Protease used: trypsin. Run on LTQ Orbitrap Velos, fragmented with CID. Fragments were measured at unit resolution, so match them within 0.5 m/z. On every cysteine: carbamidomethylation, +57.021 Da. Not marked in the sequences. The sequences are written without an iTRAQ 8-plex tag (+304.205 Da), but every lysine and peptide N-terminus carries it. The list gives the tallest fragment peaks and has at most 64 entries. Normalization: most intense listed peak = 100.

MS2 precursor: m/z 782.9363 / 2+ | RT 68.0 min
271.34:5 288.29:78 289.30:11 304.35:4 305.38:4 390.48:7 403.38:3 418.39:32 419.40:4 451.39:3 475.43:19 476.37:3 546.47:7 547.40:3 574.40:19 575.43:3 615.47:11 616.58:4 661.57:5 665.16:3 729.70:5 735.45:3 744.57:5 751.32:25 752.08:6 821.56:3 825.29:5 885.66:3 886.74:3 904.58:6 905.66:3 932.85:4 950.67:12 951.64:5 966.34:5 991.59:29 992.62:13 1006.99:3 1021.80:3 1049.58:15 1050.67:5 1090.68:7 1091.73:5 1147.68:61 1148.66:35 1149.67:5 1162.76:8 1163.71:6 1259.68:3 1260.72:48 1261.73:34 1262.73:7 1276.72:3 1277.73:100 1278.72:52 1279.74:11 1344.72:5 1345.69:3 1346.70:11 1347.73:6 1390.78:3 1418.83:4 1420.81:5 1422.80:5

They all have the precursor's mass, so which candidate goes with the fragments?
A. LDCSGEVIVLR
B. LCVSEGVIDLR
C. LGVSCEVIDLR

Select C (LGVSCEVIDLR). The matched b and y ions number 7 for A, 11 for B and 18 for C.

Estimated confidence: 0.99
Annotation:
mz,ion
271.34,y2-NH3
288.29,y2
390.48,a1
403.38,y3
418.39,b1
419.40,b1 M+1
475.43,b2
476.37,b2 M+1
546.47,a3
574.40,b3 or y10^2
615.47,y5
616.58,y5 M+1
661.57,b4
744.57,y6
821.56,b5
904.58,y7
905.66,y7 M+1
950.67,b6
951.64,b6 M+1
991.59,y8
992.62,y8 M+1
1049.58,b7
1050.67,b7 M+1
1090.68,y9
1091.73,y9 M+1
1147.68,y10
1148.66,y10 M+1
1162.76,b8
1163.71,b8 M+1
1259.68,b9-H2O
1277.73,b9
1278.72,b9 M+1
1390.78,b10